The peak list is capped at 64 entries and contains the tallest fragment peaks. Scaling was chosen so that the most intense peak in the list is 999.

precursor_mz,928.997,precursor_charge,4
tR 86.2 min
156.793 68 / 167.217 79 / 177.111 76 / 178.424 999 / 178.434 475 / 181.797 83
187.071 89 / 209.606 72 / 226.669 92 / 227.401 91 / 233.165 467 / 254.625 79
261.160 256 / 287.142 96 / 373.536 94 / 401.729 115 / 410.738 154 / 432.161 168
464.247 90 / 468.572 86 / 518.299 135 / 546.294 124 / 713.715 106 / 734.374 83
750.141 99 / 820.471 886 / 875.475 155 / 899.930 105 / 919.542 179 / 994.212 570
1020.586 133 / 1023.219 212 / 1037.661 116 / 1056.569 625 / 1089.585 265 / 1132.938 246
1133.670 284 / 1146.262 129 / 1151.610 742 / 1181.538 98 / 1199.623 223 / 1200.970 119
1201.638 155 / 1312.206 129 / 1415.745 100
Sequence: LFGEVTSPLFPKPYPNNFETTTVITVPTGYRVK (confidence 90%)
Mods: none
Calculated monoisotopic mass: 3711.9552 Da
Matched intensity: 47%
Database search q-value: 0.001
Protein match: Complement C1r subcomponent (C1R, P00736)
Protein positions: 25-57
Taxon: Homo sapiens
Measured neutral mass: 3711.959 Da
Residues the ladder does not order: L1-F2, G3-E4, T6-S7, P8-V23, P27-K33
Marked peaks:
ion	m/z
y7	820.471
y31+++	1151.610
y28+++	1056.569
a2	233.165
y10	1133.670
y29+++	1089.585
b2	261.160
y8	919.542
y7++	410.738
a5	518.299
y9	1020.586
b5	546.294
y7-H2O++	401.729
internal-GE	187.071
b7	734.374

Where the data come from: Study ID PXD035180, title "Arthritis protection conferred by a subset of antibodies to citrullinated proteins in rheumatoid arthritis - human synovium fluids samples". Material from Homo sapiens was analysed. Sample details: material: synovial fluid, immunoprecipitated; clinical group: rheumatoid arthritis. The digesting enzyme was trypsin. Spectra were acquired by HCD fragmentation; the instrument was Orbitrap Fusion Lumos.